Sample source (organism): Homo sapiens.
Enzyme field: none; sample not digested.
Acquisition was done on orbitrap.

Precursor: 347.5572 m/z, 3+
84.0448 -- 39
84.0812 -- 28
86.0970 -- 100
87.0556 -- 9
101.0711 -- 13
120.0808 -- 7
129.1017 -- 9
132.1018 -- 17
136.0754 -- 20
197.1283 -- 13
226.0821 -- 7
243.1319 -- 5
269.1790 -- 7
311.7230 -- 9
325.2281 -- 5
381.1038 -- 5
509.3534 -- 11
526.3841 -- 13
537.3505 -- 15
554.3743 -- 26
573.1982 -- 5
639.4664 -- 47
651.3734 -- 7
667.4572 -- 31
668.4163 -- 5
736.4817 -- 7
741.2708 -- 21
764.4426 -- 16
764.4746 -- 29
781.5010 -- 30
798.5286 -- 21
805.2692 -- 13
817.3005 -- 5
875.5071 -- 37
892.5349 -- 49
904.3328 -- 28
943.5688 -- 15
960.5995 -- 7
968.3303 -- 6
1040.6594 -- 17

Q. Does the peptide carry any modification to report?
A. None to report.

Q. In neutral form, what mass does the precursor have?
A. 1039.650 Da, where the mass equals 3 times (m/z − 1.00728).

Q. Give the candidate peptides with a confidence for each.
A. KIRGVINQL
Probability: 0.98

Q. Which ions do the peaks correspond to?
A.
* 84.0448 = Imm-Q-NH3
* 84.0812 = Imm-K-NH3
* 86.0970 = Imm-L/I
* 87.0556 = Imm-N
* 101.0711 = Imm-Q
* 132.1018 = y1
* 243.1319 = y2-NH3
* 269.1790 = b5-NH3^2+
* 325.2281 = b6-H2O^2+
* 526.3841 = a5
* 537.3505 = b5-NH3
* 554.3743 = b5
* 639.4664 = a6
* 667.4572 = b6
* 764.4746 = b7-NH3
* 781.5010 = b7
* 892.5349 = b8-NH3
* 1040.6594 = p

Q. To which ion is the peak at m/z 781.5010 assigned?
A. At m/z 781.5010: b7, corresponding to the first 7 residues (KIRGVIN), charge 1+.

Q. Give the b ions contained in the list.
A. b5, b6 and b7.